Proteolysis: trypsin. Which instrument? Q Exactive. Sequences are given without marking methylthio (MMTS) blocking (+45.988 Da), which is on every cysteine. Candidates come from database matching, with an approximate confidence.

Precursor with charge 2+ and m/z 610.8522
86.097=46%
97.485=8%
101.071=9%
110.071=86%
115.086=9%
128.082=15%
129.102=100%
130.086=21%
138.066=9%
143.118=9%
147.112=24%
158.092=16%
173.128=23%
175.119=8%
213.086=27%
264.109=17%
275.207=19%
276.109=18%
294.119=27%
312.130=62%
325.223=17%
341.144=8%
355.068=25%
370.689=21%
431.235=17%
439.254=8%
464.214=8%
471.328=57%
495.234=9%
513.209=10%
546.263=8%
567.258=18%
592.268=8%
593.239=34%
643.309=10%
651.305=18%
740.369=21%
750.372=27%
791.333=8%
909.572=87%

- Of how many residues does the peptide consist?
  Residues: 11.

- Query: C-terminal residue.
  K (lysine).

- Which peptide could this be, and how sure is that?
  * SSHPIEVPVKK (prob. 0.99)

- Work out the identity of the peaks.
  86.10 -> immonium L/I; 110.07 -> immonium H; 129.10 -> y1-H2O; 130.09 -> y1-NH3; 147.11 -> y1; 275.21 -> y2; 294.12 -> b3-H2O; 312.13 -> b3; 325.22 -> int(PVK); 439.25 -> int(PIEV); 471.33 -> y4; 651.31 -> b6; 750.37 -> b7; 909.57 -> y8

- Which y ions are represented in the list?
  y1, y2, y4 and y8.

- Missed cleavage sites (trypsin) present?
  The enzyme failed to cut after K10, giving a count of 1.

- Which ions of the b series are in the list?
  b3, b6 and b7.

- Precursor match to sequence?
  Theoretical m/z = 610.8535, thus error = -2.1 ppm.